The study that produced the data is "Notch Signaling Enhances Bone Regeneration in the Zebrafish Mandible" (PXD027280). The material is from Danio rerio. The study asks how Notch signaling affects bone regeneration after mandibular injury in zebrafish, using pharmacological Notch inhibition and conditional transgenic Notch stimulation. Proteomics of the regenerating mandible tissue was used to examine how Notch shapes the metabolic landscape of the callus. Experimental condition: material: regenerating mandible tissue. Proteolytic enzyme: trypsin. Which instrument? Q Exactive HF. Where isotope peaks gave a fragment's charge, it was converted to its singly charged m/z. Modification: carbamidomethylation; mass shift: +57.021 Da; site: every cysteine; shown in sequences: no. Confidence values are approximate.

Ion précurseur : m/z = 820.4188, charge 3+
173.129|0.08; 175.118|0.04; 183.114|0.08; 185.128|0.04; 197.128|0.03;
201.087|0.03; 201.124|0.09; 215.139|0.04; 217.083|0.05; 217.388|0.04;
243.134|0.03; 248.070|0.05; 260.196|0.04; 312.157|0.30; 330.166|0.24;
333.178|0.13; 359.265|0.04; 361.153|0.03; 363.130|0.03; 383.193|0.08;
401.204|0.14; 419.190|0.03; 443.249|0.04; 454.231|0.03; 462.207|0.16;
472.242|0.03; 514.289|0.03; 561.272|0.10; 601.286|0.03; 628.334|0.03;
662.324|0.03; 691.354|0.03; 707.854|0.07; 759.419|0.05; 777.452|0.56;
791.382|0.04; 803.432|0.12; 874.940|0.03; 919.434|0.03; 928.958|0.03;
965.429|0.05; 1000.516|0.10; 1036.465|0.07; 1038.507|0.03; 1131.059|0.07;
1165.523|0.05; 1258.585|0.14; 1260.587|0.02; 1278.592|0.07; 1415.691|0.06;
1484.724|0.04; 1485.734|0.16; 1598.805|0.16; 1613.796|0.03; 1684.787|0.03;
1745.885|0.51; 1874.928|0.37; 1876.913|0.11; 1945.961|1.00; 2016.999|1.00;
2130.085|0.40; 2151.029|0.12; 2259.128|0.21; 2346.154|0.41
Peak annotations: [(333.18, "y3 +GEK"), (791.38, "y7"), (919.43, "y8 +Q"), (1258.59, "y11 +PQN"), (707.85, "y12(2+) +R"), (1485.73, "y13 +A"), (1598.81, "y14 +I"), (1745.89, "y15 +F"), (1874.93, "y16 +E"), (1945.96, "y17 +A"), (2017.00, "y18 +A"), (2130.09, "y19 +L"), (2259.13, "y20 +E"), (2346.15, "y21 +S"), (201.12, "b2 +IS"), (330.17, "b3 +E"), (443.25, "b4 +L"), (514.29, "b5 +A"), (928.96, "y16-H2O(2+)"), (183.11, "b2-H2O"), (312.16, "b3-H2O"), (173.13, "a2"), (185.13, "internal-LA"), (201.09, "internal-AE"), (215.14, "internal-EL-CO"), (217.08, "internal-SE"), (243.13, "internal-EL"), (401.20, "internal-SELA"), (419.19, "internal-AAEF")]
Match: ISELAAEFIARPQNQETVEGEK - secure, 99%
PTMs: none | Precursor error: +0.2 ppm | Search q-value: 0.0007 | Protein: Titin isoform X1 (ttn.1, A0AC58GHJ4) | Taxon: Danio rerio | Stretches of unproven order: P12-N14, E16-E19, G20-K22